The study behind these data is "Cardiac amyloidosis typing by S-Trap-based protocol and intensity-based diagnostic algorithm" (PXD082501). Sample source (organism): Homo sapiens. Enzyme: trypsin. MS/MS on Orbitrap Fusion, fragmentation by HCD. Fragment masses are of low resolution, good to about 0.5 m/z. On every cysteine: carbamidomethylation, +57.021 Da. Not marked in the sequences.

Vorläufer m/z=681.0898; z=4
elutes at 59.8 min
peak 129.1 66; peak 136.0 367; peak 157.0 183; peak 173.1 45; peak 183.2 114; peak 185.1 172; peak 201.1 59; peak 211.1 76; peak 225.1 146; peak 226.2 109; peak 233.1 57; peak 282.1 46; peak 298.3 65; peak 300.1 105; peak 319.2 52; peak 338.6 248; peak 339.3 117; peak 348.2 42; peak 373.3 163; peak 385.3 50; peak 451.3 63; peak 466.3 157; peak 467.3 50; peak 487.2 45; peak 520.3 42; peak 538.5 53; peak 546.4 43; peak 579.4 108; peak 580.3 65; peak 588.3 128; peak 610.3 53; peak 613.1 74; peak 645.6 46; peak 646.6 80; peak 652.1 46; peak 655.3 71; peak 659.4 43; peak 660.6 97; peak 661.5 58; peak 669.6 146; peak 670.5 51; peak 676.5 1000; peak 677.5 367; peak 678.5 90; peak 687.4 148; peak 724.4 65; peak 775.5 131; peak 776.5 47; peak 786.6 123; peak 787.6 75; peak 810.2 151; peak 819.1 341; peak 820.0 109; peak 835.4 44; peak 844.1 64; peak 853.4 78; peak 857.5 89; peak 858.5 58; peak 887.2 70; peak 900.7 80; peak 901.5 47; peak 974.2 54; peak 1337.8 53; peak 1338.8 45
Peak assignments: y3 +SGR at 319.2; y4 +F at 466.3; y5 +I at 579.4; y6 +P at 676.5; y7 +V at 775.5; b2 +HS at 225.1; b4 +LL at 451.3; b5 +S at 538.5; b6(2+) +G at 298.3; b7 +E at 724.4; b8 +E at 853.4; b11(2+) +KEN at 613.1; b12 +L at 1337.8; b12(2+) at 669.6; b15(2+) +PSD at 819.1; b16(2+) +Y at 900.7; b17(2+) +M(+15.99) at 974.2; y6-NH3 at 659.4; b5-H2O at 520.3; b8-H2O at 835.4; b12-H2O(2+) at 660.6; b15-H2O(2+) at 810.2; imm Y at 136.0; y4+i at 467.3; y6+i at 677.5; y7+i at 776.5; b12+i at 1338.8
Putative IDs: {"HSLLSGEEKENLPSDYM(+15.99)VPIFSGR": "99%"}
Mods: oxidation on M17
Chemical formula: C119H185N31O40S
Explained intensity: 55%
From protein: Myomesin-1 (MYOM1, P52179)
Residues: 121-144
Observed mass: 2720.330 Da
Order taken from the database: H1-S2, K9-N11, P13-D15, S22-R24